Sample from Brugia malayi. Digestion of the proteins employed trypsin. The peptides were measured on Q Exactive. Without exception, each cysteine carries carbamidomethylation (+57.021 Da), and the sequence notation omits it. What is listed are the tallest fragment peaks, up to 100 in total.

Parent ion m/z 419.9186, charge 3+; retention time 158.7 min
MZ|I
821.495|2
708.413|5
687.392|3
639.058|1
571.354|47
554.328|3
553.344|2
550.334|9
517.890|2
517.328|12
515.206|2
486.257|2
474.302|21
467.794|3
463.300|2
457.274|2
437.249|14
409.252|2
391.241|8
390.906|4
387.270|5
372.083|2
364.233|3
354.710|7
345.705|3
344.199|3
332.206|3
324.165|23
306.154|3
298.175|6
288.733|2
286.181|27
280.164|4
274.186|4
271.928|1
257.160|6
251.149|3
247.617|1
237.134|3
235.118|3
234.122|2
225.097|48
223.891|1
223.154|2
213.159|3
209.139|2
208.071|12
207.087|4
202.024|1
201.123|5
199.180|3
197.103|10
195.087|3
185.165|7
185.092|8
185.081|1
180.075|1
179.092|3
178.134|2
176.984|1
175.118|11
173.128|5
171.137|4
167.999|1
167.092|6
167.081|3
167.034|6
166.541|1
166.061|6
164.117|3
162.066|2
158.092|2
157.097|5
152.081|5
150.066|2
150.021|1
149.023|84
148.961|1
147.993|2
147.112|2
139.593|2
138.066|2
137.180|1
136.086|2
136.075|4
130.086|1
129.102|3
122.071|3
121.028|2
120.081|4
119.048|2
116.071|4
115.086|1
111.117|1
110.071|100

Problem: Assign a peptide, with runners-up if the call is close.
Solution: SHVLLHPSIVR [confident, 99%]

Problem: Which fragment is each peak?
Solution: immonium H = 110.07 | b2 = 225.10 | y5 = 571.35 | y5++ = 286.18 | b3 = 324.17 | y4 = 474.30 | b4 = 437.25 | y9++ = 517.33 | y1 = 175.12 | a2 = 197.10 | b5 = 550.33 | internal PS = 185.09 | internal VL-CO = 185.17 | y6++ = 354.71 | y2-NH3 = 257.16 | internal PSI = 298.18 | internal PS-CO = 157.10 | y3 = 387.27 | internal SI-CO = 173.13 | y6 = 708.41 | internal SI = 201.12 | internal PSI-H2O = 280.16 | y10+++ = 390.91 | y2 = 274.19 | b2-H2O = 207.09 | internal VL = 213.16 | y5-NH3 = 554.33 | internal HV = 237.13 | y8++ = 467.79 | b6 = 687.39 | b6++ = 344.20 | internal LH = 251.15 | y6-H2O++ = 345.71 | b3-H2O = 306.15 | internal LLH = 364.23 | internal PS-H2O = 167.08 | internal HP = 235.12 | y1-NH3 = 158.09 | internal HV-CO = 209.14 | internal LH-CO = 223.15 | y5-H2O = 553.34 | a4 = 409.25 | internal HVLL = 463.30 | y7 = 821.50 | y4-NH3 = 457.27